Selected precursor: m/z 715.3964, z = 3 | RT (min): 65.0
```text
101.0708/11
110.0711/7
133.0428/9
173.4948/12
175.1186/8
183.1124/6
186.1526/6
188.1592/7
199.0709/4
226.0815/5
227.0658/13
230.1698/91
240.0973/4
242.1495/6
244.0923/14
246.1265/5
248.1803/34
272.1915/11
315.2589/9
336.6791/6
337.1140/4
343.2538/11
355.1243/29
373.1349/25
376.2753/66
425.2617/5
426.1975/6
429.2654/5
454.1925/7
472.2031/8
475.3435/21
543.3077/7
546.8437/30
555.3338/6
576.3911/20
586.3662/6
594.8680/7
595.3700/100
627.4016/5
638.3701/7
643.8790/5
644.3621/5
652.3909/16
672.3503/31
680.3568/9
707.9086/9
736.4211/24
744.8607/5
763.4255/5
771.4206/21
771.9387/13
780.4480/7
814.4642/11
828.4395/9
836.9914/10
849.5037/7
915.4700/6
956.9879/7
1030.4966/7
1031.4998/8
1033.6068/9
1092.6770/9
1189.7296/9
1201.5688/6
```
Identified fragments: y6++ at 595.37; tag ion at 230.17; y1+ at 376.28; y5++ at 546.84; b3-H2O+ at 355.12; b3+ at 373.13; y7++ at 652.39; int DQ at 244.09; b2-H2O+ at 227.07; y9-NH3++ at 771.94; Q immonium at 101.07; int PPK(+229.16)FD at 814.46; y10++ at 836.99; y8-NH3++ at 707.91; y5+ at 1092.68; y6+ at 1189.73; b4+ at 472.20; y3+ at 638.37; b4-H2O+ at 454.19; y9++ at 780.45; y6-H2O++ at 586.37; int LQ at 242.15; y7-NH3++ at 643.88
Candidates, best first: {"EDQVLQQNPPK(+229.16)FDK(+229.16)": "99%"}
Modifications: a TMT 6/10/11-plex tag on K11 and a TMT 6/10/11-plex tag on K14 | Precursor mass error: -0.3 ppm | Share of listed intensity explained: 56% | Bonds covered: 8 of 13 | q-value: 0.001 | Order not shown by the fragments: E1-Q3, P10-K11, F12-D13

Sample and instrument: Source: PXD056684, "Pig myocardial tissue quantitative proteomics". Species: Sus scrofa domesticus. Experimental condition: strain: Large White; material: myocardial tissue. Proteins were subjected to digestion with trypsin. Fragment spectra were generated by HCD and measured on Orbitrap Fusion.